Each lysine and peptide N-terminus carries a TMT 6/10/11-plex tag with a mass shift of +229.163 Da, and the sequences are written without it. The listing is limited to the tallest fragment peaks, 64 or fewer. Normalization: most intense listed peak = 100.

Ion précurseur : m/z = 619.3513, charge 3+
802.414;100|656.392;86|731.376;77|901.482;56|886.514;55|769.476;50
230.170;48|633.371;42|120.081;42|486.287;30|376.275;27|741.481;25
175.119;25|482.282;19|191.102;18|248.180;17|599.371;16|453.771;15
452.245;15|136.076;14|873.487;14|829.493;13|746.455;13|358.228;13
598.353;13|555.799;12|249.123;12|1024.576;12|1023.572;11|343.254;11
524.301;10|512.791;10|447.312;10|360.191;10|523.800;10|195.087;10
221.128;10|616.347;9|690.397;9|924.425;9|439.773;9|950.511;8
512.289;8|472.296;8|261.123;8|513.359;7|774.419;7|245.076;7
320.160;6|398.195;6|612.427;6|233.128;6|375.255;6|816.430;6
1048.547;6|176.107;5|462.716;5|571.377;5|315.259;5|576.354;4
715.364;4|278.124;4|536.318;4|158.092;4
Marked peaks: 175.119: y1 +R | 536.318: y4 +YVV | 633.371: y5 +P | 746.455: y6 +L | 950.511: y8 +GM(+15.99) | 358.228: b1 +Q | 486.287: b2 +Q | 599.371: b3 +L | 656.392: b4 +G | 769.476: b5 +I | 453.771: b6++ +H | 482.282: b7++ +G | 555.799: b8++ +M(+15.99) | 158.092: y1-NH3 | 616.347: y5-NH3 | 829.493: y7-CH4SO | 886.514: y8-CH4SO | 1023.572: y9-CH4SO | 571.377: a3 | 741.481: a5 | 360.191: internal PYV | 136.076: imm Y | 230.170: tag ion | 1024.576: y9-CH4SO M+1
First choice: QQLGIHGM(+15.99)LPYVVR - 0.99
Theoretical neutral mass: 1855.0341 Da
Intensity explained: 47%
Bond coverage: 11 of 13
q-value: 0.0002
Observed mass: 1855.032 Da
Order taken from the database: Y11-V13

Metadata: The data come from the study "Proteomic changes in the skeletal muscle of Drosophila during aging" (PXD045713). Species of origin: Drosophila melanogaster. Sample conditions: run type: fraction series; strain: w1118; material: thorax (skeletal muscle), male; mixed conditions: age 1 week and 8 weeks; fraction: 8. The enzyme used for digestion was trypsin. MS instrument: Orbitrap Fusion | fragmentation: HCD.